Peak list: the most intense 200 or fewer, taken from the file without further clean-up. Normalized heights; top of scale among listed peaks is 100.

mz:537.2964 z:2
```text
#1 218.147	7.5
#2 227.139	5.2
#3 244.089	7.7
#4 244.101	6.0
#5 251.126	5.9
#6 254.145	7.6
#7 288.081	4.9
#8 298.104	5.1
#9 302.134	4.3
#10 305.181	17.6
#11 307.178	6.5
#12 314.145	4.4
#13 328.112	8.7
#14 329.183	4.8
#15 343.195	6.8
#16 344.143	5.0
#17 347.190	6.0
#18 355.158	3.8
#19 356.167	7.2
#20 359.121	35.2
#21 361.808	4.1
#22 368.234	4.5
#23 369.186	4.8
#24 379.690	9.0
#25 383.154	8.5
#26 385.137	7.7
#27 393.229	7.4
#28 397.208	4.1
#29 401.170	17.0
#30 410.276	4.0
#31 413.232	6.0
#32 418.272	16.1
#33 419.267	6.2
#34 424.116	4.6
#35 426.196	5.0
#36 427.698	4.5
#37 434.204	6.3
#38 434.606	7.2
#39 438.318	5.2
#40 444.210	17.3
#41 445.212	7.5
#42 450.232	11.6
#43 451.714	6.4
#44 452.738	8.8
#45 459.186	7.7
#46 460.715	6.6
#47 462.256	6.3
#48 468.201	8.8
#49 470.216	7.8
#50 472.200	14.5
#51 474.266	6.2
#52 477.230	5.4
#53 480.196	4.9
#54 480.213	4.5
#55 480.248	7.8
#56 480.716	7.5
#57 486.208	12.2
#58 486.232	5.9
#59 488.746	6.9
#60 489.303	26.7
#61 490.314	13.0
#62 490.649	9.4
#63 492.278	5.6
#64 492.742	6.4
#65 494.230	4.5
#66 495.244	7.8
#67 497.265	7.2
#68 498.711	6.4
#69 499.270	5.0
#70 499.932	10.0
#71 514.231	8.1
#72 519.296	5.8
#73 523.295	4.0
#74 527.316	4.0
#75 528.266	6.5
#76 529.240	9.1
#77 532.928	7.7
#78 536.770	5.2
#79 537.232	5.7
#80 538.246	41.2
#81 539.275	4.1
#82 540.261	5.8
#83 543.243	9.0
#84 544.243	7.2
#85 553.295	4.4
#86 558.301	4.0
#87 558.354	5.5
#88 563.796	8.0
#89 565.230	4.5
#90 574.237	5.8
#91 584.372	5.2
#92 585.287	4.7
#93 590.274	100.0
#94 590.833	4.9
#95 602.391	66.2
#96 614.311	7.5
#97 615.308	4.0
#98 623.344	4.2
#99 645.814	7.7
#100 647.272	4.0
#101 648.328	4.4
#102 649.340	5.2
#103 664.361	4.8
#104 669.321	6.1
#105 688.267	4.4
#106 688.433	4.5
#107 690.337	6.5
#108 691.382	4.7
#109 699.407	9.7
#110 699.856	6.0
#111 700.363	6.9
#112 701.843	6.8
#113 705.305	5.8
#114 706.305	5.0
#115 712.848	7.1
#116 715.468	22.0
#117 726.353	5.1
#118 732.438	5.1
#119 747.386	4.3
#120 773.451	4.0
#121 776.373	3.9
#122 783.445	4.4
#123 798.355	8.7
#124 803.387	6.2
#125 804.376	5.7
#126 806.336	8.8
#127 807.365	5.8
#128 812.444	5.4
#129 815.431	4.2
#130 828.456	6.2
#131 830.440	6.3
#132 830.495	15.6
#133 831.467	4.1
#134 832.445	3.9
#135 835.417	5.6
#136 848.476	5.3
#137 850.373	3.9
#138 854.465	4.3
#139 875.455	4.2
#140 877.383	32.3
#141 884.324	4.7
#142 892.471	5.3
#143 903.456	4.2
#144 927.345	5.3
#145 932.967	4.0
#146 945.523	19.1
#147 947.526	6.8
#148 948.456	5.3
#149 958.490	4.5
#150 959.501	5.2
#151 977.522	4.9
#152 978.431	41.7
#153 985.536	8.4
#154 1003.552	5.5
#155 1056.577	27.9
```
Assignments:
218.147	y2
244.089	b3
288.081	int(GDD)
305.181	y3
343.195	int(ALSA)
344.143	int(DDI)
359.121	b4
418.272	y4
444.210	a5
445.212	a5 isotope
472.200	b5
489.303	y5
584.372	y6-H2O
585.287	b6
602.391	y6
715.468	y7
830.495	y8
945.523	y9
985.536	y10-NH3
ID: AGDDILALSAK (secure, 99%)
Modifications: none
Molecular formula: C46H80N12O17
Theoretical neutral mass: 1072.5764 Da
Intensity explained: 23%
Bond coverage: 8 of 10
Protein: TonB-dependent receptor (CCNA_02048, A0A0H3C9P0)
Protein positions: 73-83
Measured neutral mass: 1072.578 Da
Termini: one end was not made by the enzyme
Order not fixed by the main ion series: A1-G2, A10-K11

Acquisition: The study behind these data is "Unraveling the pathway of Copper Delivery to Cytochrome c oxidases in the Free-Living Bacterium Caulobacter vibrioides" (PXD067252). Taxon: Caulobacter vibrioides NA1000. Sample details: strain: NA1000; material: whole cells. Digested with trypsin. Mass spectrometer: timsTOF Pro.